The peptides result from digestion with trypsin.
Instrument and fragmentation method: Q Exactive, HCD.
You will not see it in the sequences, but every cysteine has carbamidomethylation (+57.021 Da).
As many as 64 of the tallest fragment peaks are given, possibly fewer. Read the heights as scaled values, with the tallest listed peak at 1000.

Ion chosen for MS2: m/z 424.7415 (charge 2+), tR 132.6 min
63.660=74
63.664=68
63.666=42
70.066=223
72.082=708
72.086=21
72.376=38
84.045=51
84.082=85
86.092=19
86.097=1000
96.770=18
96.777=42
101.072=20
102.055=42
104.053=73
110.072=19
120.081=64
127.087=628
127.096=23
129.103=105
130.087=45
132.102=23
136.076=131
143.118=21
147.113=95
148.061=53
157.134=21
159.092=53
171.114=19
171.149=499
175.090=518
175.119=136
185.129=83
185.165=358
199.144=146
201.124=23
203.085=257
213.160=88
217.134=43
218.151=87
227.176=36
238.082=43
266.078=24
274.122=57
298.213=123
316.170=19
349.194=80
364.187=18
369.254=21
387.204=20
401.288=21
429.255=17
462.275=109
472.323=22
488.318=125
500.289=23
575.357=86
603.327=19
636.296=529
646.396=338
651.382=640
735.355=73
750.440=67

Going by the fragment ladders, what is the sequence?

The neutral mass calculated from the precursor m/z 424.7415 and charge 2+ is 847.468 Da.

Reading from the C-terminal end, the y series starts at water plus a proton (19.018):
y1 147.113: +128.095 = K
y2 218.151: +71.038 = A
y3 349.194: +131.043 = M
y4 462.275: +113.081 = L/I
y5 575.357: +113.082 = L/I
y6 646.396: +71.039 = A
From the final y ion to the whole peptide (MH+): 202.08 = a gap that could be A + M, or T + T

In the b series, reading runs from the N-terminus and begins at a proton (1.007):
b2 203.085: +202.078 = a gap that could be A + M, or D + S, or T + T
b3 274.122: +71.037 = A
b4 387.204: +113.082 = L/I
b5 500.289: +113.085 = L/I
Between the last b ion and the whole peptide (MH+ - H2O): 330.18 = a stretch of undetermined residues

The steps fix [202.078 Da]ALLMAK, where a mass stands for residues that they leave open. L = Leu or Ile.

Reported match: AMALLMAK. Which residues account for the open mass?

AM weighs 202.078, for the gap of 202.078.
Its calculated mass is 847.466 Da, and the precursor gives 847.468.

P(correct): 0.99
Labelled peaks:
mz,ion
147.113,y1
218.151,y2
349.194,y3
462.275,y4
575.357,y5
646.396,y6
203.085,b2
274.122,b3
387.204,b4
500.289,b5
129.103,y1-H2O
130.087,y1-NH3
201.124,y2-NH3
175.090,a2
298.213,internal-ALL
316.170,internal-MAL
429.255,internal-MALL
84.082,immonium K-NH3
86.097,immonium L/I
104.053,immonium M